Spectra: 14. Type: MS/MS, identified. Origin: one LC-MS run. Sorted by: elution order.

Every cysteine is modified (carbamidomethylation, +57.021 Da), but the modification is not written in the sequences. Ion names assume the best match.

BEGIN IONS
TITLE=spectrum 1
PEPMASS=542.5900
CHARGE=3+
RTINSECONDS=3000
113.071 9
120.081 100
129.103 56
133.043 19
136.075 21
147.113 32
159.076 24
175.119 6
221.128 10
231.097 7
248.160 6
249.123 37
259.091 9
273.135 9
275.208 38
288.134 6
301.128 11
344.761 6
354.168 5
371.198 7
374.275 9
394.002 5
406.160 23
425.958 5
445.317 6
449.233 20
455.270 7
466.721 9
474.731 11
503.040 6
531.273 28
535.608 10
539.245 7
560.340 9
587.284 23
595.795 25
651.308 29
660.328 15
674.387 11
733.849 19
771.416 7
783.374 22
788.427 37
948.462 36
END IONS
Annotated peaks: 147.113 -> y(1), 275.208 -> y(2), 374.275 -> y(3), 445.317 -> y(4), 560.340 -> y(5), 674.387 -> y(6), 788.427 -> y(7), 948.462 -> y(8), 474.731 -> y(8)++, 531.273 -> y(9)++, 595.795 -> y(10)++, 733.849 -> y(12)++, 159.076 -> b(2), 129.103 -> y(1)-H2O, 587.284 -> y(10)-NH3++, 651.308 -> y(11)-H2O++, 288.134 -> b(3)-H2O, 221.128 -> int TF-CO, 231.097 -> int EE-CO, 249.123 -> int TF, 259.091 -> int EE, 406.160 -> int FEE, 120.081 -> imm(F), 133.043 -> imm(C(cam))
Shortlist:
#1 GTFEELCNNDAVKK as its M+1 isotope, probability 0.99
Share of listed intensity explained: 76%; Bonds covered: 11 of 13; Protein's organism: Caenorhabditis elegans; Measured neutral mass: 1624.748 Da (M+1 peak)

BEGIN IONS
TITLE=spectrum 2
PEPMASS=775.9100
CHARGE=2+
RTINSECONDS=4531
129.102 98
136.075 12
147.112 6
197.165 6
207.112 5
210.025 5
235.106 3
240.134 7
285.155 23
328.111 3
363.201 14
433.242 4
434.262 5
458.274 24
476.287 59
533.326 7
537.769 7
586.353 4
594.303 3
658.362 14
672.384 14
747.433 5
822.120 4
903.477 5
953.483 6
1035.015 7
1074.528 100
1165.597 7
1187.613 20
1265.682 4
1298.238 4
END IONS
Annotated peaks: 147.112 -> y(1), 434.262 -> y(4), 533.326 -> y(5), 747.433 -> y(7), 1074.528 -> y(10), 537.769 -> y(10)++, 1187.613 -> y(11), 594.303 -> y(11)++, 658.362 -> y(12)++, 235.106 -> b(2), 363.201 -> b(3), 476.287 -> b(4), 129.102 -> y(1)-H2O, 458.274 -> b(4)-H2O, 207.112 -> a(2), 328.111 -> int PDD, 136.075 -> imm(Y)
Shortlist:
#1 AYKLPDDVDVSTVK as its M+1 isotope, probability 0.99
Share of listed intensity explained: 80%; Bonds covered: 7 of 13; Protein's organism: Caenorhabditis elegans; Measured neutral mass: 1549.805 Da (M+1 peak)

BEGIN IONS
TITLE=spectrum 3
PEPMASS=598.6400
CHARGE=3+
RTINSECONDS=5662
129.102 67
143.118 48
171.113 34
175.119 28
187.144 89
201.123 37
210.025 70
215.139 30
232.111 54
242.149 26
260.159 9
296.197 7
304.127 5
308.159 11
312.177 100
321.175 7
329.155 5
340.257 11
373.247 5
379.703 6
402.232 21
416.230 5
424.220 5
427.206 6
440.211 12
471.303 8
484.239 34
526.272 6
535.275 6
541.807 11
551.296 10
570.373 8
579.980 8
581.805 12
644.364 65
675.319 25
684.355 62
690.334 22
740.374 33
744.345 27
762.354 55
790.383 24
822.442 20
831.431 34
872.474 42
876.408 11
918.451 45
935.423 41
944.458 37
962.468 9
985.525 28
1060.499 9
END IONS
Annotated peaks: 321.175 -> y(3), 484.239 -> y(4), 684.355 -> y(6), 831.431 -> y(7), 918.451 -> y(8), 675.319 -> b(6), 762.354 -> b(7), 962.468 -> b(9), 129.102 -> y(1)-H2O, 329.155 -> b(6)-H2O++, 744.345 -> b(7)-H2O, 944.458 -> b(9)-H2O
Shortlist:
#1 AAFRNDSLSFSLYSSK as its M+1 isotope, probability 0.90
Share of listed intensity explained: 29%; Bonds covered: 7 of 15; Protein's organism: Caenorhabditis elegans; Measured neutral mass: 1792.898 Da (M+1 peak)

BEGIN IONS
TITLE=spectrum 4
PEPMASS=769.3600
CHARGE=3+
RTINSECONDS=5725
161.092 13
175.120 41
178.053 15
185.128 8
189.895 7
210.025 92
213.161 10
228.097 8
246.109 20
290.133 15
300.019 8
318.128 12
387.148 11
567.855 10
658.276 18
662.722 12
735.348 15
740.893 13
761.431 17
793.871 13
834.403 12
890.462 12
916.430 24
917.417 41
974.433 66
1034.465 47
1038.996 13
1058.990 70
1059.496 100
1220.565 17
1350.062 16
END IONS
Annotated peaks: 175.120 -> y(1), 658.276 -> y(5), 916.430 -> y(14)++, 1058.990 -> y(17)++, 735.348 -> y(18)+++, 246.109 -> b(3), 228.097 -> b(3)-H2O, 161.092 -> a(2), 1059.496 -> y(17)++ isotope
Shortlist:
#1 TSGLDFVRPNWCITHCADR as its M+1 isotope, probability 0.85
#2 other, probability 0.15
Share of listed intensity explained: 40%; Bonds covered: 6 of 18; Protein's organism: Caenorhabditis elegans; Measured neutral mass: 2305.058 Da (M+1 peak)

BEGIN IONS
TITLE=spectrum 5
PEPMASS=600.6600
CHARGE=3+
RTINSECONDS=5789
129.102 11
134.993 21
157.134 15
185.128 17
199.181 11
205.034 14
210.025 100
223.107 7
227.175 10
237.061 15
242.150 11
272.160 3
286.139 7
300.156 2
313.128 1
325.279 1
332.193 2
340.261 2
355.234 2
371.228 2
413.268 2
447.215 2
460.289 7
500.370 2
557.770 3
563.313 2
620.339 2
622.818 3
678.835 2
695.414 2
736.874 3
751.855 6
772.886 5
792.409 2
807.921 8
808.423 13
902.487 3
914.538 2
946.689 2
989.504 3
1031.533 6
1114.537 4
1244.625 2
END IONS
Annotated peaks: 332.193 -> y(3), 460.289 -> y(4), 902.487 -> y(8), 1031.533 -> y(9), 1244.625 -> y(11), 622.818 -> y(11)++, 736.874 -> y(13)++, 807.921 -> y(15)++, 185.128 -> b(2), 129.102 -> y(1)-H2O, 678.835 -> y(12)-NH3++, 157.134 -> a(2), 242.150 -> int AAV, 300.156 -> int AVE, 371.228 -> int LEK, 808.423 -> y(15)++ isotope
Shortlist:
#1 LAAAVENVEAELEKQGK as its M+1 isotope, probability 0.90
Share of listed intensity explained: 32%; Bonds covered: 7 of 16; Protein's organism: Caenorhabditis elegans; Measured neutral mass: 1798.958 Da (M+1 peak)

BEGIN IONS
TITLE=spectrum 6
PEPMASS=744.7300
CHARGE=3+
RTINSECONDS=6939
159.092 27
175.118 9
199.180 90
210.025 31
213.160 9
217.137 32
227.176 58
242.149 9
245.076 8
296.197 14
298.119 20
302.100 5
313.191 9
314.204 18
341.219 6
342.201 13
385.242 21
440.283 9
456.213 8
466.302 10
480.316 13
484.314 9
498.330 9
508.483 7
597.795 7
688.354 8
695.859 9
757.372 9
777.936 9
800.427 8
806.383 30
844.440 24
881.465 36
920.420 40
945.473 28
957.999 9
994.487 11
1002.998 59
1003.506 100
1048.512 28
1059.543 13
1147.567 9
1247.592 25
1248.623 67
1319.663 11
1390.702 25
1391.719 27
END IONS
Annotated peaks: 175.118 -> y(1), 806.383 -> y(7), 920.420 -> y(8), 1048.512 -> y(9), 1147.567 -> y(10), 1248.623 -> y(11), 1319.663 -> y(12), 1390.702 -> y(13), 695.859 -> y(13)++, 945.473 -> y(18)++, 1002.998 -> y(19)++, 1059.543 -> y(20)++, 227.176 -> b(2), 342.201 -> b(3), 800.427 -> y(15)-NH3++, 994.487 -> y(19)-NH3++, 199.180 -> a(2), 314.204 -> a(3), 245.076 -> int DE, 302.100 -> int DEG, 385.242 -> int SLLA, 1003.506 -> y(19)++ isotope
Shortlist:
#1 ILDEGSLLAATVKNPENSGFR as its M+1 isotope, probability 0.99
Share of listed intensity explained: 64%; Bonds covered: 11 of 20; Protein's organism: Caenorhabditis elegans; Measured neutral mass: 2231.168 Da (M+1 peak)

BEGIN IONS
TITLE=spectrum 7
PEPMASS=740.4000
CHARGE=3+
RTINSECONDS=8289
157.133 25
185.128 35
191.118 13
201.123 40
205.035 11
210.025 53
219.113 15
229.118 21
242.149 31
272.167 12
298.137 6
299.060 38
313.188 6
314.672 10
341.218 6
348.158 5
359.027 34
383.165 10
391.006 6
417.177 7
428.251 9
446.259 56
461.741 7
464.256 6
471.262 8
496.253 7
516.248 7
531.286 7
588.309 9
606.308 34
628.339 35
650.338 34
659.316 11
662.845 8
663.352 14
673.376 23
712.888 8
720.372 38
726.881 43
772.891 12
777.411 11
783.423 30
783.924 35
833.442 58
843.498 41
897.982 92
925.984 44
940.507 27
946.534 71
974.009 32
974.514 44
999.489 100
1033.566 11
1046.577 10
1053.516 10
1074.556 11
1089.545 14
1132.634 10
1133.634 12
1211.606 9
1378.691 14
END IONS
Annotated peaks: 446.259 -> y(4), 673.376 -> y(6), 843.498 -> y(8), 1378.691 -> y(12), 974.009 -> y(17)++, 185.128 -> b(2), 428.251 -> y(4)-H2O, 157.133 -> a(2), 974.514 -> y(17)++ isotope
Shortlist:
#1 IASPPVKFPCFMGINIPTTK as its M+1 isotope, probability 0.90
Share of listed intensity explained: 19%; Bonds covered: 6 of 19; Protein's organism: Caenorhabditis elegans; Measured neutral mass: 2218.178 Da (M+1 peak)

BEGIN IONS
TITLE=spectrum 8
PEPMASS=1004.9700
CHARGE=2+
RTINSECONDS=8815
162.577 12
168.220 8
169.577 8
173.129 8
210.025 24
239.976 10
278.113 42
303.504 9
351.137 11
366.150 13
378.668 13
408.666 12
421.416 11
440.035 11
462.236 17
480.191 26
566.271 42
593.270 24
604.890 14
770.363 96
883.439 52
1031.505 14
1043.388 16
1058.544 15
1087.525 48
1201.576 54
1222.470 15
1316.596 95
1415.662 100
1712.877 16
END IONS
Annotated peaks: 566.271 -> y(4), 770.363 -> y(6), 883.439 -> y(7), 1087.525 -> y(9), 1201.576 -> y(10), 1316.596 -> y(11), 1415.662 -> y(12), 366.150 -> b(3), 480.191 -> b(4), 593.270 -> b(5), 278.113 -> int YN, 462.236 -> int AYNI
Shortlist:
#1 MAYNIVDNGFLGFNNYR as its M+1 isotope, probability 0.99
Share of listed intensity explained: 73%; Bonds covered: 9 of 16; Protein's organism: Caenorhabditis elegans; Measured neutral mass: 2007.925 Da (M+1 peak)

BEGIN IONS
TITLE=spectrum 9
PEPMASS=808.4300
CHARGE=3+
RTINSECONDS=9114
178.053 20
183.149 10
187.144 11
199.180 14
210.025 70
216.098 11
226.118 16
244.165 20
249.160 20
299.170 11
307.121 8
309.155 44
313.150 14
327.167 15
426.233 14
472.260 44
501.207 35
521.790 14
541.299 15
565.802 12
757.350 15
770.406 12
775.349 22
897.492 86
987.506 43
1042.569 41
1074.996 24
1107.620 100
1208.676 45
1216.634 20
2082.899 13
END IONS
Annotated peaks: 244.165 -> y(2), 472.260 -> y(4), 897.492 -> y(8), 1107.620 -> y(10), 1208.676 -> y(11), 775.349 -> b(7), 501.207 -> b(5)-NH3, 757.350 -> b(7)-H2O, 216.098 -> int TN, 226.118 -> int PQ, 309.155 -> int PQT-H2O, 313.150 -> int PTN, 327.167 -> int PQT, 426.233 -> int LPTN, 541.299 -> int PQTIT
Shortlist:
#1 QFGNAWAPQTITPLPTNIPMPK as its M+1 isotope, probability 0.90
Share of listed intensity explained: 59%; Bonds covered: 6 of 21; Protein's organism: Caenorhabditis elegans; Measured neutral mass: 2422.268 Da (M+1 peak)

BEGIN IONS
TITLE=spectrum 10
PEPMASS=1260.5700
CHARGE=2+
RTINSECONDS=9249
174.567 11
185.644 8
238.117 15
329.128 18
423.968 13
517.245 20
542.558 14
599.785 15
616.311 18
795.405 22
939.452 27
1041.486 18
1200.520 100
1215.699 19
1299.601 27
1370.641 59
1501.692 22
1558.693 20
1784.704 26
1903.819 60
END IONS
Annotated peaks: 795.405 -> y(6), 939.452 -> y(8), 1200.520 -> y(10), 1299.601 -> y(11), 1370.641 -> y(12), 1501.692 -> y(13), 1558.693 -> y(14), 1903.819 -> y(17), 517.245 -> b(5), 616.311 -> b(6), 329.128 -> b(3)-H2O
Shortlist:
#1 VSCLGVTEDGMAVCTGSWDSFLK as its M+1 isotope, probability 0.90
Share of listed intensity explained: 74%; Bonds covered: 9 of 22; Protein's organism: Caenorhabditis elegans; Measured neutral mass: 2519.125 Da (M+1 peak)

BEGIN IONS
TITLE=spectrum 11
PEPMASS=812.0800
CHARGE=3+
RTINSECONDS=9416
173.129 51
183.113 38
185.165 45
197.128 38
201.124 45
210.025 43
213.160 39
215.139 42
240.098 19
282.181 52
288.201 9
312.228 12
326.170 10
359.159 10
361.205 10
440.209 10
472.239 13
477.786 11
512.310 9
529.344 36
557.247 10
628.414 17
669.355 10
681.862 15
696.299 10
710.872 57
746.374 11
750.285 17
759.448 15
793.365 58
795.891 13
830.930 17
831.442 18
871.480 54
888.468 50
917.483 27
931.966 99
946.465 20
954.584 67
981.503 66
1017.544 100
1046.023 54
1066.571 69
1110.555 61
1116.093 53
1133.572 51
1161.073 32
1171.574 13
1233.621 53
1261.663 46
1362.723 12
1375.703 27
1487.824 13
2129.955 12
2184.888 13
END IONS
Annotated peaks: 288.201 -> y(2), 529.344 -> y(4), 628.414 -> y(5), 759.448 -> y(6), 1017.544 -> y(8), 1233.621 -> y(10), 830.930 -> y(14)++, 931.966 -> y(16)++, 981.503 -> y(17)++, 215.139 -> b(2), 472.239 -> b(4), 512.310 -> y(4)-NH3, 871.480 -> y(7)-NH3, 197.128 -> b(2)-H2O, 326.170 -> b(3)-H2O, 359.159 -> int TEQ
Shortlist:
#1 LTEQVSDAVEKSEEEMVQILR as its M+1 isotope, probability 0.95
Share of listed intensity explained: 33%; Bonds covered: 10 of 20; Protein's organism: Caenorhabditis elegans; Measured neutral mass: 2433.218 Da (M+1 peak)

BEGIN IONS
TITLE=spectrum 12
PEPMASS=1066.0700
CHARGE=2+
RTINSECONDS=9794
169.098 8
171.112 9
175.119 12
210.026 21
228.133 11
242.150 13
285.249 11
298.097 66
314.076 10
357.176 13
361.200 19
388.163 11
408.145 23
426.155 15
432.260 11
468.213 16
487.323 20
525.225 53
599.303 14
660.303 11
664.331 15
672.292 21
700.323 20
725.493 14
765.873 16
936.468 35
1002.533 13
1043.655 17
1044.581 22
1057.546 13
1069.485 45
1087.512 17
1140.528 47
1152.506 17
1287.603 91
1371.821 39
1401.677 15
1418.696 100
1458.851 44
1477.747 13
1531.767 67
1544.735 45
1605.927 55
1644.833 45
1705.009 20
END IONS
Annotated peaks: 487.323 -> y(4), 1043.655 -> y(10), 1371.821 -> y(14), 1458.851 -> y(15), 1605.927 -> y(16), 1705.009 -> y(17), 298.097 -> b(2), 426.155 -> b(3), 525.225 -> b(4), 672.292 -> b(5), 1087.512 -> b(10), 765.873 -> b(15)++, 408.145 -> b(3)-H2O, 1069.485 -> b(10)-H2O, 1140.528 -> b(11)-H2O, 700.323 -> b(14)-H2O++, 171.112 -> int GL, 228.133 -> int QV, 242.150 -> int GLA, 388.163 -> int CQV
Shortlist:
#1 HCQVFSSGLAATSAIINLLK as its M+1 isotope, probability 0.90
Share of listed intensity explained: 46%; Bonds covered: 8 of 19; Protein's organism: Caenorhabditis elegans; Measured neutral mass: 2130.125 Da (M+1 peak)

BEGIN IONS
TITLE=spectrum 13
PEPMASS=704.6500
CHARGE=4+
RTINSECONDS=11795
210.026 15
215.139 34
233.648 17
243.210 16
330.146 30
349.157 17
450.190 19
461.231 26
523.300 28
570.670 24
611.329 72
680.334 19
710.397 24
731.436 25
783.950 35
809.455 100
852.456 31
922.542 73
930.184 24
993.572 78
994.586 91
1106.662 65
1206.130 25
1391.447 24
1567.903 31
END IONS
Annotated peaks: 611.329 -> y(5), 710.397 -> y(6), 809.455 -> y(7), 922.542 -> y(8), 993.572 -> y(9), 1106.662 -> y(10), 783.950 -> y(14)++, 215.139 -> b(2), 852.456 -> b(7)
Shortlist:
#1 TIFSFKQPVSIPSYLLAIVVGHLER as its M+1 isotope, probability 0.90
Share of listed intensity explained: 54%; Bonds covered: 9 of 24; Protein's organism: Caenorhabditis elegans; Measured neutral mass: 2814.571 Da (M+1 peak)

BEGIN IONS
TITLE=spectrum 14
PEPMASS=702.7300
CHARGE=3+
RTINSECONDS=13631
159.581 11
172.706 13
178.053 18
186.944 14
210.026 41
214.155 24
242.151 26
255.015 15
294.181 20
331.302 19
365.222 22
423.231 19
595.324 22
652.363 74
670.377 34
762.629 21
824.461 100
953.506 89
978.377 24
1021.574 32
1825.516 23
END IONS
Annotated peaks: 294.181 -> y(2), 365.222 -> y(3), 824.461 -> y(8), 953.506 -> y(9), 242.151 -> b(2), 670.377 -> b(6), 652.363 -> b(6)-H2O, 1021.574 -> b(9)-H2O, 214.155 -> a(2)
Shortlist:
#1 QLVETVIQQLEGAFALAFK as its M+1 isotope, probability 0.90
Share of listed intensity explained: 64%; Bonds covered: 6 of 18; Measured neutral mass: 2105.168 Da (M+1 peak)

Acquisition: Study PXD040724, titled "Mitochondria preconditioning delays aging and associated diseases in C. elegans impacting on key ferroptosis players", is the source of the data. The analysed material came from Caenorhabditis elegans. Recorded for this sample: material: whole worms; extract: tryptic digest of worm lysate. Cleaved with trypsin. The instrument used was Q Exactive.